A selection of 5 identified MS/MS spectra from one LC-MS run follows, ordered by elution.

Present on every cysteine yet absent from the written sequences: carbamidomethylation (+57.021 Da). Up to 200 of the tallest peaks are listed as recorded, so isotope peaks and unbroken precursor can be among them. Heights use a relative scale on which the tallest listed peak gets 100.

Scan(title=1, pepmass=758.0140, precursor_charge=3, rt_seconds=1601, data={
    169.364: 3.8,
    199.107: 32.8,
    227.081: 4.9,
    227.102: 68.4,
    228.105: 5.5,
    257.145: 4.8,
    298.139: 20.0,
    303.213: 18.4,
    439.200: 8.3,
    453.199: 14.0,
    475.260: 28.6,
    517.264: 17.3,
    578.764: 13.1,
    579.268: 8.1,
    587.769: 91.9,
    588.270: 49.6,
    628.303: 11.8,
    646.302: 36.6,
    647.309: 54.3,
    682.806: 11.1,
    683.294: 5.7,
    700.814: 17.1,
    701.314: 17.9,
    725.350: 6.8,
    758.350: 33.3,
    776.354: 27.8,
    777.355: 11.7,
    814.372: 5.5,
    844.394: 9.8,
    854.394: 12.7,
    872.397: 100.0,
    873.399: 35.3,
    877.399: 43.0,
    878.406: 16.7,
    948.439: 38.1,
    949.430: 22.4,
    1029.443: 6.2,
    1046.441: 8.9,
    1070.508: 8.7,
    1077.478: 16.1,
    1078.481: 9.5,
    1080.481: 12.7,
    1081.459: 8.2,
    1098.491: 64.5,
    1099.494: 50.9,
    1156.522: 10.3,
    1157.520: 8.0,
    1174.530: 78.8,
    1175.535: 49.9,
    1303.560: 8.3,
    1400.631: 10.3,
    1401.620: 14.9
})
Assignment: KSSVDEPEPEPEATEGDGDRK, almost certain, 99%
Fragment assignments:
| m/z | ion |
|---|---|
| 303.213 | y2 |
| 475.260 | y4 |
| 647.309 | y6 |
| 776.354 | y7 |
| 877.399 | y8 |
| 439.200 | y8(2+) |
| 948.439 | y9 |
| 1077.478 | y10 |
| 1174.530 | y11 |
| 587.769 | y11(2+) |
| 1303.560 | y12 |
| 1400.631 | y13 |
| 700.814 | y13(2+) |
| 517.264 | b5 |
| 646.302 | b6 |
| 872.397 | b8 |
| 1098.491 | b10 |
| 1156.522 | y11-H2O |
| 578.764 | y11-H2O(2+) |
| 199.107 | b2-NH3 |
| 725.350 | b7-H2O |
| 854.394 | b8-H2O |
| 1080.481 | b10-H2O |
| 1081.459 | b10-NH3 |
| 227.102 | internal-EP |
| 298.139 | internal-PEA |
| 453.199 | internal-EPEP |
| 228.105 | internal-EP 13C |
| 579.268 | y11-H2O(2+) 13C |
| 588.270 | y11(2+) 13C |
| 701.314 | y13(2+) 13C |
| 777.355 | y7 13C |
| 873.399 | b8 13C |
| 878.406 | y8 13C |
| 1078.481 | y10 13C |
| 1099.494 | b10 13C |
| 1157.520 | y11-H2O 13C |
| 1175.535 | y11 13C |

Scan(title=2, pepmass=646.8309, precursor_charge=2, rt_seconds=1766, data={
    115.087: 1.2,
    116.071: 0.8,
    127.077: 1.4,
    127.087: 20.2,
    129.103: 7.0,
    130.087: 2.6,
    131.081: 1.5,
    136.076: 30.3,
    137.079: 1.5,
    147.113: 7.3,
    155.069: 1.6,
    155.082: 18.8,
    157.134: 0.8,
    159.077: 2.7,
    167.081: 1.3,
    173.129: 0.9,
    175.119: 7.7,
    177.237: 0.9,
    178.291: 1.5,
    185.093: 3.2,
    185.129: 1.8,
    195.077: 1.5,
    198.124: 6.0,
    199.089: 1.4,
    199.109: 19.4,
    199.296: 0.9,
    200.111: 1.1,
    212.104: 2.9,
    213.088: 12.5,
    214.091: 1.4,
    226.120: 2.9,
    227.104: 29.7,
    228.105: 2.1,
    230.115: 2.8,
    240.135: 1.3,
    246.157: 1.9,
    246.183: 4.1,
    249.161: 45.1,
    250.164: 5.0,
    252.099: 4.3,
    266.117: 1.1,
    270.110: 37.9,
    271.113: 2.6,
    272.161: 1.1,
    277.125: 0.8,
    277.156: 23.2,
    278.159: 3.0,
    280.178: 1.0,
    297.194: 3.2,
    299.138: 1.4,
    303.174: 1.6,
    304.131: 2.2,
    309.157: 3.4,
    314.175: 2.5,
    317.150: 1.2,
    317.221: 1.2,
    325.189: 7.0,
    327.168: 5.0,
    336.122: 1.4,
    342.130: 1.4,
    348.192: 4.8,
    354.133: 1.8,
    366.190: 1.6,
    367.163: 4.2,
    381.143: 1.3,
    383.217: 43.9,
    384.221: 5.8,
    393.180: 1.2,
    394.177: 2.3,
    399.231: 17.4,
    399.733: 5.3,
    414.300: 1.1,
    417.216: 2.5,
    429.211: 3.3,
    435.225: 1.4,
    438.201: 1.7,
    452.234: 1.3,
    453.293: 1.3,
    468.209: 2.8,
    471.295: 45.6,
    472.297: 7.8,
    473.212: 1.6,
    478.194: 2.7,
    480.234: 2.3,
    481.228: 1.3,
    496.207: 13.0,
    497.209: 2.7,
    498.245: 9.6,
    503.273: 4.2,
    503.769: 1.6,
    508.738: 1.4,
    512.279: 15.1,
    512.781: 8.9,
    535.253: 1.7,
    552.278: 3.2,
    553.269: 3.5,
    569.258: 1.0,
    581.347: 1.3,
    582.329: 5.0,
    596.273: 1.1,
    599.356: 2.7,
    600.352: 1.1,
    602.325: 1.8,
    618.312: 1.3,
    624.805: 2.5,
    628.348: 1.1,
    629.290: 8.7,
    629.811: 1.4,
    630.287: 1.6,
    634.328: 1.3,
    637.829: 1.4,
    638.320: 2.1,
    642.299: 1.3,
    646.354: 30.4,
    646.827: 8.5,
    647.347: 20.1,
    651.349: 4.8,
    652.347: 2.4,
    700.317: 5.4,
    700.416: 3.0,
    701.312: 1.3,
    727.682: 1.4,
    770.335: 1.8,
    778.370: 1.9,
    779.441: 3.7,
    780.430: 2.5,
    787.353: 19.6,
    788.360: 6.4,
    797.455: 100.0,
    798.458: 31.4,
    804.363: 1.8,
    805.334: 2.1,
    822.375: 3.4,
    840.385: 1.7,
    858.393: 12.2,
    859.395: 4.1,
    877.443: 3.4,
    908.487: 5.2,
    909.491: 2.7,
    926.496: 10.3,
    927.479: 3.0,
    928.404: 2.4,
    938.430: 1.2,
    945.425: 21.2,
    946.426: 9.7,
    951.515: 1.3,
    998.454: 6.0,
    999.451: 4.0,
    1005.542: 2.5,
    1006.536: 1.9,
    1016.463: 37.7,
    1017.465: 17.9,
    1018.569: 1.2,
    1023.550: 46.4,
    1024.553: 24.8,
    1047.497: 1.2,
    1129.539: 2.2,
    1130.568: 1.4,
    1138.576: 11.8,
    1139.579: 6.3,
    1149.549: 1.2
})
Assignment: GPDPEPTQPGAVK, almost certain, 99%
Fragment assignments:
| m/z | ion |
|---|---|
| 147.113 | y1 |
| 246.183 | y2 |
| 317.221 | y3 |
| 471.295 | y5 |
| 599.356 | y6 |
| 797.455 | y8 |
| 399.231 | y8(2+) |
| 926.496 | y9 |
| 1023.550 | y10 |
| 512.279 | y10(2+) |
| 1138.576 | y11 |
| 155.082 | b2 |
| 270.110 | b3 |
| 367.163 | b4 |
| 496.207 | b5 |
| 129.103 | y1-H2O |
| 130.087 | y1-NH3 |
| 582.329 | y6-NH3 |
| 779.441 | y8-H2O |
| 780.430 | y8-NH3 |
| 908.487 | y9-H2O |
| 1005.542 | y10-H2O |
| 503.273 | y10-H2O(2+) |
| 252.099 | b3-H2O |
| 478.194 | b5-H2O |
| 804.363 | b8-H2O |
| 805.334 | b8-NH3 |
| 127.087 | a2 |
| 468.209 | a5 |
| 637.829 | parent-H2O(2+) |
| 638.320 | parent-NH3(2+) |
| 646.827 | parent(2+) |
| 185.093 | internal-PD-CO |
| 198.124 | internal-QP-CO |
| 199.109 | internal-PT |
| 212.104 | internal-TQ-H2O |
| 213.088 | internal-PD |
| 226.120 | internal-QP |
| 227.104 | internal-PE |
| 230.115 | internal-TQ |
| 309.157 | internal-PTQ-H2O |
| 325.189 | internal-PGAV |
| 327.168 | internal-PTQ |
| 342.130 | internal-DPE |
| 552.278 | internal-PTQPGA |
| 200.111 | internal-PT 13C |
| 214.091 | internal-PD 13C |
| 228.105 | internal-PE 13C |
| 271.113 | b3 13C |
| 399.733 | y8(2+) 13C |
| 472.297 | y5 13C |
| 497.209 | b5 13C |
| 512.781 | y10(2+) 13C |
| 798.458 | y8 13C |
| 909.491 | y9-H2O 13C |
| 1006.536 | y10-H2O 13C |
| 1024.553 | y10 13C |
| 1139.579 | y11 13C |
Likely also present: YLASASAMDHAR (2+), giving y1 175.119, y2 246.157, b2 277.156, b3 348.192, y3 383.217, b4 435.225, y4 498.245, y5 629.290, y7 787.353, y8 858.393, y9 945.425, y10 1016.463

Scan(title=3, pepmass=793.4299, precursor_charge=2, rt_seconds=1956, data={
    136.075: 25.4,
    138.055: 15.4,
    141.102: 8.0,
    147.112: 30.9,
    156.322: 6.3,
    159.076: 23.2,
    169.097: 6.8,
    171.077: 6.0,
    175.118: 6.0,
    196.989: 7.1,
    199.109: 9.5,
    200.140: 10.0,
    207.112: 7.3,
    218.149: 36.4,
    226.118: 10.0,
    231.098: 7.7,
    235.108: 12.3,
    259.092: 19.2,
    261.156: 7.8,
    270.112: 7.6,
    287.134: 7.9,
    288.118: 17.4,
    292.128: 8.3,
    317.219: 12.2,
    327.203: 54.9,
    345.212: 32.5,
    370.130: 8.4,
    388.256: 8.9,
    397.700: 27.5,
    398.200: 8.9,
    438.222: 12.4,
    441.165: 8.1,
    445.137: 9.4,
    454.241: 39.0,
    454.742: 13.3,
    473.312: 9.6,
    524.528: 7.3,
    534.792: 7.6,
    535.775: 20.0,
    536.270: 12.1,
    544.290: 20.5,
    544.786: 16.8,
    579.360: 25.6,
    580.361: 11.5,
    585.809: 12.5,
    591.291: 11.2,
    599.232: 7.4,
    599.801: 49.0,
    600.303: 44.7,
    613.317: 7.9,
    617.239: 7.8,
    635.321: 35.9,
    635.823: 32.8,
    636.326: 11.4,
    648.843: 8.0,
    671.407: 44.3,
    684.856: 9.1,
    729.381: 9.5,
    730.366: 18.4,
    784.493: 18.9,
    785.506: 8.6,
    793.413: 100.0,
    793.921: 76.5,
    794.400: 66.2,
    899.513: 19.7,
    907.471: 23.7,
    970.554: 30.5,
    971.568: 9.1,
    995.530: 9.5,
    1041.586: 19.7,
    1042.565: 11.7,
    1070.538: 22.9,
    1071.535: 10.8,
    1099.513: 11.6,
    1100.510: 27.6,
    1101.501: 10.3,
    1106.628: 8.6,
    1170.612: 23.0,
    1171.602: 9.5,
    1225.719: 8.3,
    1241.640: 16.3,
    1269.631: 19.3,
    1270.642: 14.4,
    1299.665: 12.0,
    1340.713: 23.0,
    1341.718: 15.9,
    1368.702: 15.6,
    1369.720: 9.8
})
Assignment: RGSHPTSALYQAVAK, almost certain, 99%
Fragment assignments:
| m/z | ion |
|---|---|
| 147.112 | y1 |
| 218.149 | y2 |
| 317.219 | y3 |
| 388.256 | y4 |
| 438.222 | b4 |
| 397.700 | b8(2+) |
| 907.471 | b9 |
| 454.241 | b9(2+) |
| 1070.538 | b10 |
| 535.775 | b10(2+) |
| 599.801 | b11(2+) |
| 1269.631 | b12 |
| 635.321 | b12(2+) |
| 1368.702 | b13 |
| 684.856 | b13(2+) |
| 200.140 | y2-H2O |
| 591.291 | b11-NH3(2+) |
| 1241.640 | a12 |
| 1340.713 | a13 |
| 136.075 | immonium Y |
| 398.200 | b8(2+) 13C |
| 454.742 | b9(2+) 13C |
| 600.303 | b11(2+) 13C |
| 635.823 | b12(2+) 13C |
| 636.326 | b12(2+) 13C2 |
| 1071.535 | b10 13C |
| 1270.642 | b12 13C |
| 1341.718 | a13 13C |
Likely also present: SAEEEAADLPTKPTK (2+), giving b2 159.076, b3 288.118, y3 345.212, y4 473.312, b6 617.239, y6 671.407, y7 784.493, y9 970.554

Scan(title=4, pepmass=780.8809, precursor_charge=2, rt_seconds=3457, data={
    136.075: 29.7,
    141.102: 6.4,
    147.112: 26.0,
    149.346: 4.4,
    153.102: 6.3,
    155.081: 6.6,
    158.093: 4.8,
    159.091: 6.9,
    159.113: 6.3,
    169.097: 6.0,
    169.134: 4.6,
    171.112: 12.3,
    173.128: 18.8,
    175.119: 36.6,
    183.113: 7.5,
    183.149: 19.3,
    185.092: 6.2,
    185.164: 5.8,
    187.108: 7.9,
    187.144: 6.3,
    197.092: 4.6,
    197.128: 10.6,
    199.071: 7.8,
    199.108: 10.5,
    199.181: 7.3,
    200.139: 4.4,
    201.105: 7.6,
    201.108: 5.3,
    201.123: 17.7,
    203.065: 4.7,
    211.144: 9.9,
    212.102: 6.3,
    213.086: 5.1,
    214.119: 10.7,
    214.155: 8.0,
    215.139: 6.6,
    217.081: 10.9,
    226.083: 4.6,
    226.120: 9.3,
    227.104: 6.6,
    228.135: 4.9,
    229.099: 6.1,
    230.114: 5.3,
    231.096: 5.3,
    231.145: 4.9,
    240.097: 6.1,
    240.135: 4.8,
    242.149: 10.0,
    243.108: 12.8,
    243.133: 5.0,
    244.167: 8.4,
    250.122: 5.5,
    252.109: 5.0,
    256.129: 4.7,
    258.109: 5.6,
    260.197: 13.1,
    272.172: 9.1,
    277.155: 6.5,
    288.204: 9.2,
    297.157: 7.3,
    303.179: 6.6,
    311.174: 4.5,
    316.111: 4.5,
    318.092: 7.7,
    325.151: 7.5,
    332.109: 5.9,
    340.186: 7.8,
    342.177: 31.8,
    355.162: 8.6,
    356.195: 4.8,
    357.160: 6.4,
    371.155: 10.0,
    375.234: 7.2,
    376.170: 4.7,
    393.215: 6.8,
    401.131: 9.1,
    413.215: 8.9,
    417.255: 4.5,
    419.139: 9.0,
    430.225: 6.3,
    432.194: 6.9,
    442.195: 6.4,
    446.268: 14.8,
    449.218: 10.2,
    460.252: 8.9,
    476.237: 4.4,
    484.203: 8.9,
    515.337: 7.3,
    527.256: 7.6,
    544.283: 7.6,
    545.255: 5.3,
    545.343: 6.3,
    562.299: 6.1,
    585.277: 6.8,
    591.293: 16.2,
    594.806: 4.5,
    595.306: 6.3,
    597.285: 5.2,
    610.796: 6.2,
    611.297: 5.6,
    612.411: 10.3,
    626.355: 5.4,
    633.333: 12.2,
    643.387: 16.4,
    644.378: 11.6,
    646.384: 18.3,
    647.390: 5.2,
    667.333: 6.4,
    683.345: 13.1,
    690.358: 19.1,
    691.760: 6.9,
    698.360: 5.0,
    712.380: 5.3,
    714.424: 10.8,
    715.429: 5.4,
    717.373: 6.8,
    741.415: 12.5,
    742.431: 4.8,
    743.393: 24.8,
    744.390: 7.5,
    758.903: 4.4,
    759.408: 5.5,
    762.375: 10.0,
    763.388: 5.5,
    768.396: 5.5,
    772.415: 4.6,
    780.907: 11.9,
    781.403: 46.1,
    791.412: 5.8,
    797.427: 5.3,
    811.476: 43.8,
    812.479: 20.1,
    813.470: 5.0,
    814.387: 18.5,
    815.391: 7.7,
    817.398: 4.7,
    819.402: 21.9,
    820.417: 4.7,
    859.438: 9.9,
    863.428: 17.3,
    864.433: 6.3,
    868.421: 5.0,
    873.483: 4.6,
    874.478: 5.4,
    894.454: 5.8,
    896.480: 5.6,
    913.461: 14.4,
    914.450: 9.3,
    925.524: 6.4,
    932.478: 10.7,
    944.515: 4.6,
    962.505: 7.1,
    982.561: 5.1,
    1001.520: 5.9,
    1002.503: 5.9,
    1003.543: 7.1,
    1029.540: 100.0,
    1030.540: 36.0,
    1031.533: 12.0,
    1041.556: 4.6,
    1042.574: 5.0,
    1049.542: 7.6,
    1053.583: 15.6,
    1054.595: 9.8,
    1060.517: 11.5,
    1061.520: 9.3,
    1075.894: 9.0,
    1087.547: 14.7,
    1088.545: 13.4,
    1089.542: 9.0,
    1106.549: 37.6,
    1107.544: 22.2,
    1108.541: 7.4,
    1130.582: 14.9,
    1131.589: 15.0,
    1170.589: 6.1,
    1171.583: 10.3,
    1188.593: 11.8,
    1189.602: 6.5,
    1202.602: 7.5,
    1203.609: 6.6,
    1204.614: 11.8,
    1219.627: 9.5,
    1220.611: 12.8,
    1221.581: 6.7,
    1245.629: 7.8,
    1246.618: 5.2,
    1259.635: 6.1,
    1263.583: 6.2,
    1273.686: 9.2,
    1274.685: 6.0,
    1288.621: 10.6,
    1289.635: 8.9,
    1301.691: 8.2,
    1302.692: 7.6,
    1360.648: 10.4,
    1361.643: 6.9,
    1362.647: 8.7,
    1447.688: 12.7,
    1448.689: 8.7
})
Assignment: ISDDTPLEVMTSPR, highly likely, 90%
Fragment assignments:
| m/z | ion |
|---|---|
| 175.119 | y1 |
| 272.172 | y2 |
| 460.252 | y4 |
| 591.293 | y5 |
| 690.358 | y6 |
| 819.402 | y7 |
| 932.478 | y8 |
| 1029.540 | y9 |
| 1130.582 | y10 |
| 1245.629 | y11 |
| 1360.648 | y12 |
| 1447.688 | y13 |
| 201.123 | b2 |
| 158.093 | y1-NH3 |
| 342.177 | y3-NH3 |
| 183.113 | b2-H2O |
| 173.128 | a2 |
| 318.092 | internal-SDD |
| 332.109 | internal-DDT |
| 340.186 | internal-PLE |
| 419.139 | internal-SDDT |
| 1030.540 | y9 13C |
| 1131.589 | y10 13C |
| 1361.643 | y12 13C |
| 1362.647 | y12 13C2 |
| 1448.689 | y13 13C |

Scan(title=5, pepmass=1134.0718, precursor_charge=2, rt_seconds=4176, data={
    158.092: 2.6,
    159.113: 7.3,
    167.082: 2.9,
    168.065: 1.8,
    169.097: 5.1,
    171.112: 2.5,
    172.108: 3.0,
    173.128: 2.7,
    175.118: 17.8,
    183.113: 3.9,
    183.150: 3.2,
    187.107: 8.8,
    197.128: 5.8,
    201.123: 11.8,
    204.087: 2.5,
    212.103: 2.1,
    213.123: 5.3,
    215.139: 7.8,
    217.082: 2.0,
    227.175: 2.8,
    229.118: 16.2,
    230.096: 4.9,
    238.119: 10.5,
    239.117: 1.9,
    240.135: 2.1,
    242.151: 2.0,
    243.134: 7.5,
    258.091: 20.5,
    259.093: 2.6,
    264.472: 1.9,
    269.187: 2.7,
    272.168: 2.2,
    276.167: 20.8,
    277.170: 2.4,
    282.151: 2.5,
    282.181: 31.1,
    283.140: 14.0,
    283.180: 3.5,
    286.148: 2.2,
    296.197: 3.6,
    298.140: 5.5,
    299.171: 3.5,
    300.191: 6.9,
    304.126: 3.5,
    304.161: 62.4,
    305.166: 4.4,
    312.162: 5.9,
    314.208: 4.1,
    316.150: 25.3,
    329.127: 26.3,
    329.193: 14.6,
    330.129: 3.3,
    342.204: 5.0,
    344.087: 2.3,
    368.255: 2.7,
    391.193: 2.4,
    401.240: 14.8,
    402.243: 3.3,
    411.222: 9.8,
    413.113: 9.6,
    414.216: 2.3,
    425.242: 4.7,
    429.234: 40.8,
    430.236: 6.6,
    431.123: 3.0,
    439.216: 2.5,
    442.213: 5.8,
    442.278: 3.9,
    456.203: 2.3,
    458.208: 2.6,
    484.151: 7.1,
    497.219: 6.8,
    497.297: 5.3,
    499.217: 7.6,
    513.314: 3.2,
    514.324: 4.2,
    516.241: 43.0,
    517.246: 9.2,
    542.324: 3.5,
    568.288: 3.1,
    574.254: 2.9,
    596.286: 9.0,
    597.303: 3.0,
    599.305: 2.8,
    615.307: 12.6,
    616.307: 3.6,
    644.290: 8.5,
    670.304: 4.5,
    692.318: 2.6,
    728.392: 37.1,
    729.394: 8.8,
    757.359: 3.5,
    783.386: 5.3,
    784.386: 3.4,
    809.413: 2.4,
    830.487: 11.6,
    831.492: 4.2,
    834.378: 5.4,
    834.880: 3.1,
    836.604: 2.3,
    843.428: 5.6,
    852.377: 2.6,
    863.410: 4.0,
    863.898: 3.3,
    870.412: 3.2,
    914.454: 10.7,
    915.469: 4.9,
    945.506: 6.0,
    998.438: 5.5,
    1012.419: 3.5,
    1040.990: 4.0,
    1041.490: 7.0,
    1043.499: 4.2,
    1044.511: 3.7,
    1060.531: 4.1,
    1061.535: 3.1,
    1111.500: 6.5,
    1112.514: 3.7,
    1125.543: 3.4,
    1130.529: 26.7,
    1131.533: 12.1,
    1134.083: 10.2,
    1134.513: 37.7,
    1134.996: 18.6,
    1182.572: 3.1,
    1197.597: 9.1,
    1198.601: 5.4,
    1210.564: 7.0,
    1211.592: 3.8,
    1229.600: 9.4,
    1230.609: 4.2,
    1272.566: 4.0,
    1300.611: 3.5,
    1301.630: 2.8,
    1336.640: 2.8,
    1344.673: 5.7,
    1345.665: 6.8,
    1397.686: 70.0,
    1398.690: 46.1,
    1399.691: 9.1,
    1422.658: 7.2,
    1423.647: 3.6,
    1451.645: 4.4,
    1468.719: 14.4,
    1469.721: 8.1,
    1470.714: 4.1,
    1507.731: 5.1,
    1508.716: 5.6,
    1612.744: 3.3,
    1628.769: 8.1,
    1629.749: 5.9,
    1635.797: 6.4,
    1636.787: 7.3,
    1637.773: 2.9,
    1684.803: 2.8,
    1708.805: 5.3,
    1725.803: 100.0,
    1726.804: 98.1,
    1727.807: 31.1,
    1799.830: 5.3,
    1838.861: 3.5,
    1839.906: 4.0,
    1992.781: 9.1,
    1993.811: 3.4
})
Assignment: LSVEIPCAPAVSEADLVPDER, almost certain, 99%
Fragment assignments:
| m/z | ion |
|---|---|
| 175.118 | y1 |
| 304.161 | y2 |
| 516.241 | y4 |
| 615.307 | y5 |
| 728.392 | y6 |
| 843.428 | y7 |
| 914.454 | y8 |
| 1043.499 | y9 |
| 1130.529 | y10 |
| 1229.600 | y11 |
| 1397.686 | y13 |
| 1468.719 | y14 |
| 1628.769 | y15 |
| 1725.803 | y16 |
| 863.410 | y16(2+) |
| 201.123 | b2 |
| 300.191 | b3 |
| 429.234 | b4 |
| 542.324 | b5 |
| 158.092 | y1-NH3 |
| 286.148 | y2-H2O |
| 499.217 | y4-NH3 |
| 597.303 | y5-H2O |
| 1211.592 | y11-H2O |
| 183.113 | b2-H2O |
| 282.181 | b3-H2O |
| 411.222 | b4-H2O |
| 173.128 | a2 |
| 401.240 | a4 |
| 514.324 | a5 |
| 1125.543 | parent-NH3(2+) |
| 159.113 | internal-SV-CO |
| 169.097 | internal-AP |
| 171.112 | internal-AV |
| 187.107 | internal-SV |
| 197.128 | internal-VP |
| 215.139 | internal-EI-CO |
| 217.082 | internal-SE |
| 229.118 | internal-VE |
| 230.096 | internal-PC-CO |
| 240.135 | internal-APA |
| 243.134 | internal-EI |
| 258.091 | internal-PC |
| 298.140 | internal-SVE-H2O |
| 316.150 | internal-SVE |
| 329.127 | internal-PCA |
| 342.204 | internal-VEI |
| 425.242 | internal-DLVP |
| 442.213 | internal-IPCA |
| 497.219 | internal-PCAPA |
| 596.286 | internal-PCAPAV |
| 259.093 | internal-PC 13C |
| 305.166 | y2 13C |
| 330.129 | internal-PCA 13C |
| 402.243 | a4 13C |
| 430.236 | b4 13C |
| 517.246 | y4 13C |
| 616.307 | y5 13C |
| 729.394 | y6 13C |
| 1044.511 | y9 13C |
| 1131.533 | y10 13C |
| 1230.609 | y11 13C |
| 1398.690 | y13 13C |
| 1399.691 | y13 13C2 |
| 1469.721 | y14 13C |
| 1470.714 | y14 13C2 |
| 1726.804 | y16 13C |
| 1727.807 | y16 13C2 |

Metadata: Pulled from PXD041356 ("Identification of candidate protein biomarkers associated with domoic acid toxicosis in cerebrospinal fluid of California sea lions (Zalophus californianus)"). The analysed material came from Zalophus californianus. Proteomics of cerebrospinal fluid from stranded California sea lions to find candidate biomarkers of domoic acid toxicosis. Animals were grouped as acute toxicosis (n=8), chronic toxicosis (n=19) or no toxicosis (n=13), with 40 post-mortem CSF samples analysed label-free. Digested with trypsin. Instrument | Orbitrap Fusion Lumos.